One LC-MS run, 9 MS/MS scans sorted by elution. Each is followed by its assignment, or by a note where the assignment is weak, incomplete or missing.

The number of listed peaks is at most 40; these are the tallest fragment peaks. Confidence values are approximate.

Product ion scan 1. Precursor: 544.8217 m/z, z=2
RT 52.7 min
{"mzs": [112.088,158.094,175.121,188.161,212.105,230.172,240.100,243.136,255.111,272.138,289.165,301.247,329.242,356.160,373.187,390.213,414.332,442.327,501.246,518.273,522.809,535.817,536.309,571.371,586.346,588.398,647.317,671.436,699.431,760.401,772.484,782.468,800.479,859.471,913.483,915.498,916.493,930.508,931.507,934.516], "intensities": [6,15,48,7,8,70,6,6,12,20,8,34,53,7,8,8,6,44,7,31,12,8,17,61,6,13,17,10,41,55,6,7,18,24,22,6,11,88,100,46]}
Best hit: (tmt)-VIEQTNR
Estimated confidence: secure, 99%
Mods: a TMT 6/10/11-plex tag on the N-terminus
Calculated mass: 1087.6189 Da
Precursor mass error: +9.2 ppm
Backbone bonds with an ion: 6 of 6
Peak annotations: 112.088 -> R-NH3 immonium | 158.094 -> y1-NH3 | 175.121 -> y1 | 230.172 -> tag ion | 243.136 -> int. IE | 272.138 -> y2-NH3 | 289.165 -> y2 | 301.247 -> a1 | 329.242 -> b1 | 373.187 -> y3-NH3 | 390.213 -> y3 | 414.332 -> a2 | 442.327 -> b2 | 501.246 -> y4-NH3 | 518.273 -> y4 | 535.817 -> precursor-H2O²⁺ | 536.309 -> precursor-NH3²⁺ | 571.371 -> b3 | 647.317 -> y5 | 671.436 -> a4 | 699.431 -> b4 | 760.401 -> y6 | 772.484 -> a5 | 782.468 -> b5-H2O | 800.479 -> b5

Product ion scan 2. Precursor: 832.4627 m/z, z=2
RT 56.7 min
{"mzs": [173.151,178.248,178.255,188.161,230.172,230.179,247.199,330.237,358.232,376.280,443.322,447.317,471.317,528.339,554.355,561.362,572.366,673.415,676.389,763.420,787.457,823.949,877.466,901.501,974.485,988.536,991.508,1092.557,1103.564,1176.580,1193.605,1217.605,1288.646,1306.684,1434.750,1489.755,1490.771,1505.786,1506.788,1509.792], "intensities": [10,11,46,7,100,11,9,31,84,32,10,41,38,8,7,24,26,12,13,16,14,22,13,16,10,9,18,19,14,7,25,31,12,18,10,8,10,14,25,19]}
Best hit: (tmt)-QLTTNNSN(deam)NAK(tmt)
Estimated confidence: probable, 95%
Mods: a TMT 6/10/11-plex tag on the N-terminus, deamidation on N8 and a TMT 6/10/11-plex tag on K11
Calculated mass: 1662.8943 Da
Precursor mass error: +10.0 ppm
Backbone bonds with an ion: 10 of 10
Peak annotations: 230.172 -> tag ion | 330.237 -> a1 | 358.232 -> b1 | 376.280 -> y1 | 443.322 -> a2 | 447.317 -> y2 | 471.317 -> b2 | 554.355 -> b3-H2O | 561.362 -> y3 | 572.366 -> b3 | 673.415 -> b4 | 676.389 -> y4 | 763.420 -> y5 | 787.457 -> b5 | 823.949 -> precursor-NH3²⁺ | 877.466 -> y6 | 901.501 -> b6 | 974.485 -> y7-NH3 | 988.536 -> b7 | 991.508 -> y7 | 1092.557 -> y8 | 1103.564 -> b8 | 1176.580 -> y9-NH3 | 1193.605 -> y9 | 1217.605 -> b9 | 1288.646 -> b10 | 1306.684 -> y10

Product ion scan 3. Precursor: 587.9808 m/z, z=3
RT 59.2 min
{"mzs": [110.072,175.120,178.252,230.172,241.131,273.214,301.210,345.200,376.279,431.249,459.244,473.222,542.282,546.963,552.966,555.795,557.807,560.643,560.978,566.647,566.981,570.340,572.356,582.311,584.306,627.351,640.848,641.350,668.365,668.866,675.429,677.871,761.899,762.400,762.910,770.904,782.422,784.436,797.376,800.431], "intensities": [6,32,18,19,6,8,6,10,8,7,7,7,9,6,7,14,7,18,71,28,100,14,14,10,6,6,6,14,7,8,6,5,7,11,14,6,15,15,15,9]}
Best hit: (tmt)-DNM(ox)VTRP(ox)DGLVQR
Estimated confidence: outside chance, 35%
Could also be: other (favoured, 65%)
Peak annotations: 175.120 -> y1 | 230.172 -> tag ion | 345.200 -> b1 | 431.249 -> a2 | 459.244 -> b2 | 542.282 -> b3-CH4SO | 566.647 -> precursor-CH4SO³⁺ | 572.356 -> y5 | 641.350 -> b4-CH4SO | 782.422 -> y7-H2O | 800.431 -> y7

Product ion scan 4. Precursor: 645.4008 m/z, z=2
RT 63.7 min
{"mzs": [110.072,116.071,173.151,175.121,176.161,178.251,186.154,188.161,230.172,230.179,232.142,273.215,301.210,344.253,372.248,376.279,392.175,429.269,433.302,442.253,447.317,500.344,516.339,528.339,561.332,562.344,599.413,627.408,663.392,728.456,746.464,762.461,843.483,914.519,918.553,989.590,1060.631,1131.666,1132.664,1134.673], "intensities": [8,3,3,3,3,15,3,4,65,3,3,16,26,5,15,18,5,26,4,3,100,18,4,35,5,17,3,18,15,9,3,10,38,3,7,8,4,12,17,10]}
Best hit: (tmt)-AAGVVTN(deam)AK(tmt)
Estimated confidence: secure, 99%
Mods: a TMT 6/10/11-plex tag on the N-terminus, deamidation on N7 and a TMT 6/10/11-plex tag on K9
Calculated mass: 1288.7756 Da
Precursor mass error: +8.8 ppm
Backbone bonds with an ion: 8 of 8
Peak annotations: 230.172 -> tag ion | 273.215 -> a1 | 301.210 -> b1 | 344.253 -> a2 | 372.248 -> b2 | 376.279 -> y1 | 429.269 -> b3 | 447.317 -> y2 | 500.344 -> a4 | 528.339 -> b4 | 562.344 -> y3 | 599.413 -> a5 | 627.408 -> b5 | 663.392 -> y4 | 728.456 -> b6 | 762.461 -> y5 | 843.483 -> b7 | 914.519 -> b8 | 918.553 -> y7 | 989.590 -> y8

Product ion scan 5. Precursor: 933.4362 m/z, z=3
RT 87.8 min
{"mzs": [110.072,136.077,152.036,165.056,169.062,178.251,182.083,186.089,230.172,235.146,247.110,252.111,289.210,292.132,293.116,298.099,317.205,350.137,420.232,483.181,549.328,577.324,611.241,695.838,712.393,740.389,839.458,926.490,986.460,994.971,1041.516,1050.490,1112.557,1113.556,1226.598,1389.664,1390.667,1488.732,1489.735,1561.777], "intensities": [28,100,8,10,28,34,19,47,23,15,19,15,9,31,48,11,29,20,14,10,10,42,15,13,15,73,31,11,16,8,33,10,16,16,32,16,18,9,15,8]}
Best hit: (tmt)-SPYYVSDANYVAC(cam)HNQAYVGQY
Estimated confidence: secure, 99%
Mods: a TMT 6/10/11-plex tag on the N-terminus and carbamidomethylation on C13
Calculated mass: 2797.2645 Da
Precursor mass error: +7.9 ppm
Backbone bonds with an ion: 11 of 21
Peak annotations: 110.072 -> H immonium | 136.077 -> Y immonium | 182.083 -> y1 | 186.089 -> int. AN | 230.172 -> tag ion | 252.111 -> int. HN | 289.210 -> a1 | 292.132 -> y2-H2O | 293.116 -> y2-NH3 | 298.099 -> int. C(cam)H | 317.205 -> b1 | 350.137 -> y3-NH3 | 483.181 -> int. AC(cam)HN | 549.328 -> a3 | 577.324 -> b3 | 712.393 -> a4 | 740.389 -> b4 | 839.458 -> b5 | 926.490 -> b6 | 1041.516 -> b7 | 1112.557 -> b8 | 1113.556 -> b8 isotope | 1226.598 -> b9 | 1389.664 -> b10 | 1390.667 -> b10 isotope | 1488.732 -> b11 | 1489.735 -> b11 isotope

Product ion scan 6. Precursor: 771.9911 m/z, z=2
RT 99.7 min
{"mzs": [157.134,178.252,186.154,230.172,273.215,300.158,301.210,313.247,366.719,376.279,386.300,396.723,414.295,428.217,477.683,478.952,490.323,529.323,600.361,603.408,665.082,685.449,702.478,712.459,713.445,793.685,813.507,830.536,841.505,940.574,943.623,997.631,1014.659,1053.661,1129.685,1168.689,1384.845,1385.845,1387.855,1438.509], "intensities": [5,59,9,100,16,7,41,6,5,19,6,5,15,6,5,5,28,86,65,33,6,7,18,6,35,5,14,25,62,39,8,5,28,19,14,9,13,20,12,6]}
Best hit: (tmt)-ALDAIQVLNK(tmt)
Estimated confidence: secure, 99%
Mods: a TMT 6/10/11-plex tag on the N-terminus and a TMT 6/10/11-plex tag on K10
Calculated mass: 1541.9547 Da
Precursor mass error: +8.4 ppm
Backbone bonds with an ion: 9 of 9
Peak annotations: 230.172 -> tag ion | 273.215 -> a1 | 300.158 -> int. LDA | 301.210 -> b1 | 376.279 -> y1 | 386.300 -> a2 | 414.295 -> b2 | 428.217 -> int. DAIQ | 490.323 -> y2 | 529.323 -> b3 | 600.361 -> b4 | 603.408 -> y3 | 685.449 -> y4-NH3 | 702.478 -> y4 | 713.445 -> b5 | 813.507 -> y5-NH3 | 830.536 -> y5 | 841.505 -> b6 | 940.574 -> b7 | 943.623 -> y6 | 997.631 -> y7-NH3 | 1014.659 -> y7 | 1053.661 -> b8 | 1129.685 -> y8

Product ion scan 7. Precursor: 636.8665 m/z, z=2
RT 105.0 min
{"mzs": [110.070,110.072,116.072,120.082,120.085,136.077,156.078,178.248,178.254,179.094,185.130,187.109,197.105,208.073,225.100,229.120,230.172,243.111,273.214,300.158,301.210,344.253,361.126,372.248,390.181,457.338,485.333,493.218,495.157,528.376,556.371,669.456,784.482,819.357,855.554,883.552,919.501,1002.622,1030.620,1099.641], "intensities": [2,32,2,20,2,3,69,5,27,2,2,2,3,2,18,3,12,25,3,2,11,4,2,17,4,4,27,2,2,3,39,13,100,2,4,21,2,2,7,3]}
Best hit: (tmt)-AALALDVFSH
Estimated confidence: secure, 99%
Mods: a TMT 6/10/11-plex tag on the N-terminus
Calculated mass: 1271.7077 Da
Precursor mass error: +8.5 ppm
Backbone bonds with an ion: 9 of 9
Peak annotations: 110.072 -> H immonium | 120.082 -> F immonium | 156.078 -> y1 | 185.130 -> int. AL | 225.100 -> y2-H2O | 229.120 -> int. LD | 230.172 -> tag ion | 243.111 -> y2 | 273.214 -> a1 | 300.158 -> int. ALD | 301.210 -> b1 | 344.253 -> a2 | 372.248 -> b2 | 390.181 -> y3 | 457.338 -> a3 | 485.333 -> b3 | 528.376 -> a4 | 556.371 -> b4 | 669.456 -> b5 | 784.482 -> b6 | 855.554 -> a7 | 883.552 -> b7 | 1002.622 -> a8 | 1030.620 -> b8 | 1099.641 -> b9-H2O

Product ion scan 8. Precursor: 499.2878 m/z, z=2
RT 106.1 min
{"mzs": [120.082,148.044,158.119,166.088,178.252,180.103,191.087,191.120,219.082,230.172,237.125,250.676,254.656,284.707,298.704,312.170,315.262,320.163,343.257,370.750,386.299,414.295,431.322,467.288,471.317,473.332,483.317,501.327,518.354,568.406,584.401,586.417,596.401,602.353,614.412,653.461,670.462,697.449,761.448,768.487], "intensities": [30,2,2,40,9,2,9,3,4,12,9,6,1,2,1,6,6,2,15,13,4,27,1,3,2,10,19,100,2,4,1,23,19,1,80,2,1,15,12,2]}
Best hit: (tmt)-LASIM(ox)AF
Estimated confidence: secure, 99%
Mods: a TMT 6/10/11-plex tag on the N-terminus and oxidation on M5
Calculated mass: 996.5517 Da
Precursor mass error: +9.4 ppm
Backbone bonds with an ion: 6 of 6
Peak annotations: 120.082 -> F immonium | 166.088 -> y1 | 191.087 -> int. M(ox)A-CO | 219.082 -> int. M(ox)A | 230.172 -> tag ion | 237.125 -> y2 | 315.262 -> a1 | 320.163 -> y3-CH4SO | 343.257 -> b1 | 386.299 -> a2 | 414.295 -> b2 | 467.288 -> precursor-CH4SO²⁺ | 473.332 -> a3 | 483.317 -> b3-H2O | 501.327 -> b3 | 586.417 -> a4 | 596.401 -> b4-H2O | 614.412 -> b4 | 697.449 -> b5-CH4SO | 761.448 -> b5 | 768.487 -> b6-CH4SO

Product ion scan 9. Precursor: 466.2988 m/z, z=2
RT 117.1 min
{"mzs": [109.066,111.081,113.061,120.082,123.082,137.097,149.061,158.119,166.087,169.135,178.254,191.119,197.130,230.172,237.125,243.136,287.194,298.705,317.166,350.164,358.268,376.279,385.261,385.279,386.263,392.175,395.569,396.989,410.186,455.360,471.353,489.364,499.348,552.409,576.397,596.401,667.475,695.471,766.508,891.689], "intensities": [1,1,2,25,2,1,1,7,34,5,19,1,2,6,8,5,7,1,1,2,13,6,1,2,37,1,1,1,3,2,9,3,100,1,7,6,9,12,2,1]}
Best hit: (tmt)-GVLPVAF
Estimated confidence: secure, 99%
Mods: a TMT 6/10/11-plex tag on the N-terminus
Calculated mass: 930.5741 Da
Precursor mass error: +9.5 ppm
Backbone bonds with an ion: 6 of 6
Peak annotations: 120.082 -> F immonium | 166.087 -> y1 | 169.135 -> int. PV-CO | 197.130 -> int. PV | 230.172 -> tag ion | 237.125 -> y2 | 287.194 -> b1 | 358.268 -> a2 | 386.263 -> b2 | 471.353 -> a3 | 499.348 -> b3 | 596.401 -> b4 | 667.475 -> a5 | 695.471 -> b5 | 766.508 -> b6

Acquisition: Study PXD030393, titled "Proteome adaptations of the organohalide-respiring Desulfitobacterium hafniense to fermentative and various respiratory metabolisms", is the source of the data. Origin (species): Desulfitobacterium hafniense DCB-2. Recorded for this sample: strain: DCB-2; material: cells; extract: OFF-Gel peptide fraction; fraction: 04. Digestion: trypsin. Note that the data were acquired on Orbitrap Fusion Lumos with HCD fragmentation.